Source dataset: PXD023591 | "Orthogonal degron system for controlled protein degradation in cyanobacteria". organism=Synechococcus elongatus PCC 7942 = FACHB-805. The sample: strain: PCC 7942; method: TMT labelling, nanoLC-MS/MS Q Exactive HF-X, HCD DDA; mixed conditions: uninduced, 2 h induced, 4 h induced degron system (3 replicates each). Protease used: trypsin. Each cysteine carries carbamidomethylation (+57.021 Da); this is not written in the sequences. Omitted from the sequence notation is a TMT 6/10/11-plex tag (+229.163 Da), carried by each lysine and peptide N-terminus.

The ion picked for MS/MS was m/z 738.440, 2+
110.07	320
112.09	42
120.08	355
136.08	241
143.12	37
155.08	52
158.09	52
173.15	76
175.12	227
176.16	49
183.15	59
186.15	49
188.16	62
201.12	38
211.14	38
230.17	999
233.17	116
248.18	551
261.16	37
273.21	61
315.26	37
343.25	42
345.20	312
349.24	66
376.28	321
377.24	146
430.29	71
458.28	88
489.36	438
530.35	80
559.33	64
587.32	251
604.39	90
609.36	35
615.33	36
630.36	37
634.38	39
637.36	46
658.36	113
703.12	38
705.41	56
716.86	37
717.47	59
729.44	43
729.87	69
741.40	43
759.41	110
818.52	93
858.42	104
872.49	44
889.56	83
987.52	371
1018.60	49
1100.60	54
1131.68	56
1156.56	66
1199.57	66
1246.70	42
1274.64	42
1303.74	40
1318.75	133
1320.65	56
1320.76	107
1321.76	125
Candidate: DLEATLDIK
Posterior probability: 0.99
Modified residues: only the fixed ones | Elemental formula: C60[13C]8H116N12[15N]2O21 | Monoisotopic mass: 1474.8649 Da | Matched intensity: 49% | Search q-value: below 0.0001 | Measured neutral mass: 1474.865 Da | Residues the ladder does not order: none
Marked peaks: 230.17: whole tag | 489.36: y2 | 987.52: b7 | 376.28: y1 | 345.20: b1 | 587.32: b3 | 658.36: b4 | 759.41: b5 | 818.52: y5 | 604.39: y3 | 458.28: b2 | 889.56: y6 | 430.29: a2 | 559.33: a3 | 717.47: y4 | 1131.68: y8 | 1100.60: b8 | 1018.60: y7 | 872.49: b6 | 729.44: precursor-H2O(2+) | 741.40: b5-H2O | 630.36: a4